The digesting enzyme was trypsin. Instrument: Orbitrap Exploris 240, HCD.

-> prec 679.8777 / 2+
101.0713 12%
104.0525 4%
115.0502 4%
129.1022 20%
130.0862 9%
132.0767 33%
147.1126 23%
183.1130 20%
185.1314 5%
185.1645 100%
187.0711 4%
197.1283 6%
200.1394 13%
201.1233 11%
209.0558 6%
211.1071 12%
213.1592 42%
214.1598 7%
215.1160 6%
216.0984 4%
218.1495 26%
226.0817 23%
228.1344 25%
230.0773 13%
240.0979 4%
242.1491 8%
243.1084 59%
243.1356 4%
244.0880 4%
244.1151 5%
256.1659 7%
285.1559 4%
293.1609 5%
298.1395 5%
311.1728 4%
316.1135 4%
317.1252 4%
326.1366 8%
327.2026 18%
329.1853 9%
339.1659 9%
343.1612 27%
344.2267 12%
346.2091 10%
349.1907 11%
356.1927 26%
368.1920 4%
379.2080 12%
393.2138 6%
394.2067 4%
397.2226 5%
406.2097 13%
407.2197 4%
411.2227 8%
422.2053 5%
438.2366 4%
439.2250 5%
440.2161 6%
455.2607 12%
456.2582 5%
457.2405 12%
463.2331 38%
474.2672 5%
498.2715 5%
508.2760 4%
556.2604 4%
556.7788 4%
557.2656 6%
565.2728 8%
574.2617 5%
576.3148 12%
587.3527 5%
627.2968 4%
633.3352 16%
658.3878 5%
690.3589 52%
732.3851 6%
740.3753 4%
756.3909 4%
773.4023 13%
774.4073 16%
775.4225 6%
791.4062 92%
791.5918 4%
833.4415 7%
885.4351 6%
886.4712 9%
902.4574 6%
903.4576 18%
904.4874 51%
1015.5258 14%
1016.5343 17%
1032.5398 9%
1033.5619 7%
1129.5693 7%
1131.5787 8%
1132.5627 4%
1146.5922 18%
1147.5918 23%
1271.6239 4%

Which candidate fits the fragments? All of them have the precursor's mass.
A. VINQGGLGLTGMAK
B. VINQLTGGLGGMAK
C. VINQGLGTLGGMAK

VINQLTGGLGGMAK, candidate B.

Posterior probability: 0.99
Marked peaks:
185.1645 → a2+
791.4062 → y9+
243.1084 → int NQ
690.3589 → y8+
904.4874 → y10+
213.1592 → b2+
463.2331 → y5+
218.1495 → y2+
356.1927 → int INQ
147.1126 → y1+
1147.5918 → y12+ isotope
129.1022 → y1-H2O+
1146.5922 → y12+
327.2026 → b3+
1016.5343 → y11-NH3+ isotope
633.3352 → y7+
1015.5258 → y11-NH3+
773.4023 → y9-H2O+
406.2097 → y4+
200.1394 → y2-H2O+
101.0713 → immonium Q
576.3148 → y6+
457.2405 → int NQLT
455.2607 → b4+
201.1233 → y2-NH3+
349.1907 → y3+
886.4712 → y10-H2O+
130.0862 → y1-NH3+
1032.5398 → y11+
242.1491 → int QL
1129.5693 → y12-NH3+
216.0984 → int TGG
285.1559 → int GGLG
438.2366 → b4-NH3+
104.0525 → immonium M
317.1252 → int GGMA
115.0502 → int GG
Another precursor seems to contribute: LNDLEDALQQAK (2+, m/z 679.35): b2+ 228.1344, b3+ 343.1612, y3+ 346.2091, y4+ 474.2672, y5+ 587.3527, y6+ 658.3878, y8+ 902.4574